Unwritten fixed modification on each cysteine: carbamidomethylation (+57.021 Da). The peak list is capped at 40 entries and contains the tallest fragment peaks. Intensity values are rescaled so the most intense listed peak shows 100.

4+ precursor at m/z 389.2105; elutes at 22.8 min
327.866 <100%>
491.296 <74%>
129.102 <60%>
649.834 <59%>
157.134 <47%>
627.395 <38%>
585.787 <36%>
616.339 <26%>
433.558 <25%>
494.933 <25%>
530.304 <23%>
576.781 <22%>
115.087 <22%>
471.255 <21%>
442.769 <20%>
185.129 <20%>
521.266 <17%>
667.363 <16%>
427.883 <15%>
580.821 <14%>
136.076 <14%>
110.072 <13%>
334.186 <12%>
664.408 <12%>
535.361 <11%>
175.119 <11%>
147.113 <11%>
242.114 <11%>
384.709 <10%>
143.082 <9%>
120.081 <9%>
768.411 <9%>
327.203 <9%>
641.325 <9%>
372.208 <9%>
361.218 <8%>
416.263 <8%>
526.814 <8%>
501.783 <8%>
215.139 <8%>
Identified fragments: 175.12 = y_1, 416.26 = y_3, 530.30 = y_4, 667.36 = y_5, 334.19 = y_5^2, 768.41 = y_6, 384.71 = y_6^2, 521.27 = y_8^2, 585.79 = y_9^2, 649.83 = y_10^2, 433.56 = y_10^3, 471.26 = y_11^3, 494.93 = y_12^3, 143.08 = b_2, 576.78 = y_9-H2O^2, 641.33 = y_10-NH3^2, 115.09 = a_2, 110.07 = immonium H
Likeliest peptide: AAIKESWTHNIQR
Posterior probability: 99%
PTMs: none
Elemental formula: C68H108N22O20
Monoisotopic mass: 1552.8110 Da
Share of listed intensity explained: 39%
Bond coverage: 10 of 12
Order not fixed by the main ion series: S6-W7, I11-Q12

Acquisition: Conditions of this sample: run type: standard. These are HCD spectra. Material: synthetic peptides.